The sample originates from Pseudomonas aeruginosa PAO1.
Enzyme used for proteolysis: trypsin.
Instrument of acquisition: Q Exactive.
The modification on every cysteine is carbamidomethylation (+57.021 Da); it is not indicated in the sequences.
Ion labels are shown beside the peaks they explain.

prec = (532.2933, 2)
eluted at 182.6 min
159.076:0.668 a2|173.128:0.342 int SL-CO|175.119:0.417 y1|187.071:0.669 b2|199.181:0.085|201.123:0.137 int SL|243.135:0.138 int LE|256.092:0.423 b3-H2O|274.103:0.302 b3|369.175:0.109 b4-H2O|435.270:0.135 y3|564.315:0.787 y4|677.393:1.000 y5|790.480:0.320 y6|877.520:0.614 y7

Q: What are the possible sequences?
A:
- DASLLELFR - 0.99

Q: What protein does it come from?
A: Chemotaxis protein CheA (wspE, Q9HXT7), residues 8 to 16.

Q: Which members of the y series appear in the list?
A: y1, y3, y4, y5, y6 and y7.

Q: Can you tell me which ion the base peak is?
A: The m/z 677.393 peak is y5, meaning the last 5 residues (LELFR), charge 1+.

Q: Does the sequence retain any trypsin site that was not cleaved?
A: There are none.